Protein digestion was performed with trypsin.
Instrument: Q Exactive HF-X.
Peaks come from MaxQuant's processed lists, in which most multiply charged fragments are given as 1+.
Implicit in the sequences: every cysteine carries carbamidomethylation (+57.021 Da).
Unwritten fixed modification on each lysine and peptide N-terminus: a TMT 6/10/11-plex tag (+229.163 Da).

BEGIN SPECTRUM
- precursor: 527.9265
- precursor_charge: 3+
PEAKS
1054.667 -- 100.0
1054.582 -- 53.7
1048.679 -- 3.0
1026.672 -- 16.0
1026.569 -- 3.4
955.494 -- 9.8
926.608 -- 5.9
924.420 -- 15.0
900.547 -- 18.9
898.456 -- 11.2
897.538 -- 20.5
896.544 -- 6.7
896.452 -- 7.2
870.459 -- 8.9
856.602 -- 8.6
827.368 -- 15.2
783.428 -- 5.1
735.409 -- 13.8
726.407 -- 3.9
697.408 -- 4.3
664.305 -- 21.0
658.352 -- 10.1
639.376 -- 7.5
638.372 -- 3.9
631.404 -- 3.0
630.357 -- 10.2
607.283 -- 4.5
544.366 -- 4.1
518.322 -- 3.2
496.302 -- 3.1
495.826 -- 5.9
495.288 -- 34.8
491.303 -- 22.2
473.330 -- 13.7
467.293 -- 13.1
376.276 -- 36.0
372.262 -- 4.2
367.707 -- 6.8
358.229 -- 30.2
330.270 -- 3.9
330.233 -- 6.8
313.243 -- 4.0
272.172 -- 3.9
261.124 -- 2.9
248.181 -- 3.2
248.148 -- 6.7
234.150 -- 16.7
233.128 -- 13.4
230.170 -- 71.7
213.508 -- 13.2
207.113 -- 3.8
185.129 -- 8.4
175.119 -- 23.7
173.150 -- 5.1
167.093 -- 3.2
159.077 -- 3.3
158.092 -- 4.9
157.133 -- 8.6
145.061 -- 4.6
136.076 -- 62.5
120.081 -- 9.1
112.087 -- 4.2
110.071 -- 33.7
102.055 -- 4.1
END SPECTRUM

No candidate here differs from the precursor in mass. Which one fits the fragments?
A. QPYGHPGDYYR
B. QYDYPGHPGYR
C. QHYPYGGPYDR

Answer: C (QHYPYGGPYDR).

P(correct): 0.99
Peaks accounted for: 110.071 is immonium H, 112.087 is immonium R-NH3, 136.076 is immonium Y, 158.092 is y(1)-NH3, 175.119 is y(1), 230.170 is tag ion, 248.148 is b(2)(2+), 330.233 is a(1), 358.229 is b(1), 467.293 is a(2), 495.288 is b(2), 607.283 is y(5), 630.357 is a(3), 658.352 is b(3), 664.305 is y(6), 827.368 is y(7), 924.420 is y(8)